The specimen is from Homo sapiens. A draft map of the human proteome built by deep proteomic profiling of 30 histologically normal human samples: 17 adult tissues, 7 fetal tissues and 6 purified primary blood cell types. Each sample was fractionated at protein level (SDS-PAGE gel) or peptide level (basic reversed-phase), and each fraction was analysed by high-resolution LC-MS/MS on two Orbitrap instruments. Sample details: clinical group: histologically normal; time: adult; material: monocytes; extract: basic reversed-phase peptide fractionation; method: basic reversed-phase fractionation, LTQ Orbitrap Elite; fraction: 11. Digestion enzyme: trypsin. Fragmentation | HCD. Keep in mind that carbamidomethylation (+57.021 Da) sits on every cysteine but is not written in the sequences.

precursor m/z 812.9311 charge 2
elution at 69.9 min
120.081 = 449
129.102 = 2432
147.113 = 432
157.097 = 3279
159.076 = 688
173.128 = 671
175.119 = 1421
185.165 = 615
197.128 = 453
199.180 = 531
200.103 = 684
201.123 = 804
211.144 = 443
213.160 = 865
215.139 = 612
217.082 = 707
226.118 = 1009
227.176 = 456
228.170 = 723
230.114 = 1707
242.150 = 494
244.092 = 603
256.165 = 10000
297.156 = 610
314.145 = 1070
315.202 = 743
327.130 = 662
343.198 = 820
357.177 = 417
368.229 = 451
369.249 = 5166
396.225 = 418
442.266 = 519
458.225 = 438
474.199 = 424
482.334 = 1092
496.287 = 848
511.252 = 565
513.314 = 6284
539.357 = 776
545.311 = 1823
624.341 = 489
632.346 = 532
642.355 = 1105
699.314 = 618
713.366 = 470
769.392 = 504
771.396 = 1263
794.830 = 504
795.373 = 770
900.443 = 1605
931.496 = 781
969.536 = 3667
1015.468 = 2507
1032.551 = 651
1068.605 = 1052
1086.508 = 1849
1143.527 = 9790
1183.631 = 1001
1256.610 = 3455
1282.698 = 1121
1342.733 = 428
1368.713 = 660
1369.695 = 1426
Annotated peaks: y1 at 175.119, y4 at 513.314, y5 at 642.355, y6 at 771.396, y7 at 900.443, y8 at 1015.468, y9 at 1086.508, y10 at 1143.527, y11 at 1256.610, y12 at 1369.695, b1 at 157.097, b2 at 256.165, b3 at 369.249, b4 at 482.334, b5 at 539.357, y4-NH3 at 496.287, y5-H2O at 624.341, a1 at 129.102, a2 at 228.170, int. VL-CO at 185.165, int. LL-CO at 199.180, int. VL at 213.160, int. PQ at 226.118, int. LL at 227.176, int. QL at 242.150, int. GAD at 244.092, int. LGAD at 357.177
Sequences that fit:
#1 (carb)-LVLLGADEEEPQLR (0.99)
PTMs: carbamylation on the N-terminus | Chemical formula: C70H117N19O25 | Calculated mass: 1623.8468 Da | Intensity explained: 68% | Bonds covered: 11 of 13 | Protein match: Thiamine-triphosphatase (THTPA, Q9BU02) | Protein positions: 130-143 | Species: Homo sapiens | Observed mass: 1623.848 Da | Order not fixed by the main ion series: P11-L13